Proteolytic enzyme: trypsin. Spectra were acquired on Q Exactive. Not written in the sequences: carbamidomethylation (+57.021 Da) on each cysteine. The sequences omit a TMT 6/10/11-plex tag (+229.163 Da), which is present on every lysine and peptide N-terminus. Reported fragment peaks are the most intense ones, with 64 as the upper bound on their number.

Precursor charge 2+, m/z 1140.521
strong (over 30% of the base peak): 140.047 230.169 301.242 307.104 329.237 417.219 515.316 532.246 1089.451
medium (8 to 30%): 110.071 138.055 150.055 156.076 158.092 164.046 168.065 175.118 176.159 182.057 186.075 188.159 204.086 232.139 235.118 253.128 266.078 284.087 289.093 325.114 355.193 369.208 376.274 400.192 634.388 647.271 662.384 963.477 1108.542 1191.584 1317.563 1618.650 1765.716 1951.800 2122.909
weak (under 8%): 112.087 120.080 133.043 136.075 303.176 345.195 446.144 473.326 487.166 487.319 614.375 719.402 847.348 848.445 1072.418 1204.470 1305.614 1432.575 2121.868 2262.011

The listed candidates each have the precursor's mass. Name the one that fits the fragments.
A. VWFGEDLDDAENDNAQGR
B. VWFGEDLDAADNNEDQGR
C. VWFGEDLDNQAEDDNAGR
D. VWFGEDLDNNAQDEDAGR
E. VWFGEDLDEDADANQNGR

VWFGEDLDNQAEDDNAGR, candidate C. Counting the matched b and y ions gives 16 for A, 16 for B, 22 for C, 18 for D and 16 for E.

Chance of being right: 0.99
Assigned peaks:
| m/z | ion |
|---|---|
| 112.087 | imm R-NH3 |
| 120.080 | imm F |
| 158.092 | y1-NH3+ |
| 175.118 | y1+ |
| 230.169 | intact tag |
| 232.139 | y2+ |
| 301.242 | a1+ |
| 303.176 | y3+ |
| 329.237 | b1+ |
| 400.192 | y4-NH3+ |
| 417.219 | y4+ |
| 487.319 | a2+ |
| 515.316 | b2+ |
| 532.246 | y5+ |
| 634.388 | a3+ |
| 647.271 | y6+ |
| 662.384 | b3+ |
| 719.402 | b4+ |
| 847.348 | y8+ |
| 848.445 | b5+ |
| 963.477 | b6+ |
| 1072.418 | y10-NH3+ |
| 1089.451 | y10+ |
| 1191.584 | b8+ |
| 1204.470 | y11+ |
| 1305.614 | b9+ |
| 1317.563 | y12+ |
| 1432.575 | y13+ |
| 1618.650 | y15+ |
| 1765.716 | y16+ |
| 1951.800 | y17+ |